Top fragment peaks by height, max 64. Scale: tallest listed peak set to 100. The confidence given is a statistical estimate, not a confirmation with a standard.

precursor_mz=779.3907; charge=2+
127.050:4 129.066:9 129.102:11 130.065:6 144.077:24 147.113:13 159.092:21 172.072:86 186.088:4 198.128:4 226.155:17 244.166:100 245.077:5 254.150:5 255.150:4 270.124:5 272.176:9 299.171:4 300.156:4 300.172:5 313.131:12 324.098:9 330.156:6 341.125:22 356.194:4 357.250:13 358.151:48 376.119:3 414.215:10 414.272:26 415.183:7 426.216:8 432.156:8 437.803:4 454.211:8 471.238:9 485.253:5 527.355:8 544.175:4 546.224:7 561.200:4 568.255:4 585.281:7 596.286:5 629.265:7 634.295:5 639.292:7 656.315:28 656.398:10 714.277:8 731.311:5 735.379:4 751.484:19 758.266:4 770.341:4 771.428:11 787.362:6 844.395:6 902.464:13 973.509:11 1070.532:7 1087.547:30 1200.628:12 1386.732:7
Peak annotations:
147.11: y1 +K
244.17: y2 +P
357.25: y3 +L
414.27: y4 +G
527.36: y5 +I
656.40: y6 +E
771.43: y7 +D
902.46: y8 +M
973.51: y9 +A
1087.55: y10 +N
1200.63: y11 +L
172.07: b1 +[Carbamyl]-Q
358.15: b2 +W
471.24: b3 +L
585.28: b4 +N
656.32: b5 +A
787.36: b6 +M
129.10: y1-H2O
226.16: y2-H2O
341.13: b2-NH3
454.21: b3-NH3
568.26: b4-NH3
639.29: b5-NH3
144.08: a1
330.16: a2
186.09: internal NA
245.08: internal DE
272.18: internal WL-CO
299.17: internal LNA
300.16: internal EIG
300.17: internal WL
376.12: internal MDE
414.22: internal WLN
415.18: internal DEIG
432.16: internal NAMD
485.25: internal WLNA
159.09: immonium W
Call: [Carbamyl]-QWLNAMDEIGLPK
Conf.: secure
Mods: carbamylation on the N-terminus
Formula: C69H108N18O21S
Calculated mass: 1556.7657 Da
Precursor mass error: +0.7 ppm
Taxon: Homo sapiens
Neutral mass: 1556.767 Da

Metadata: Origin (species): Homo sapiens. The sample: clinical group: histologically normal; time: adult; material: monocytes; extract: basic reversed-phase peptide fractionation; method: basic reversed-phase fractionation, LTQ Orbitrap Elite; fraction: 22. Fragmentation was carried out by HCD.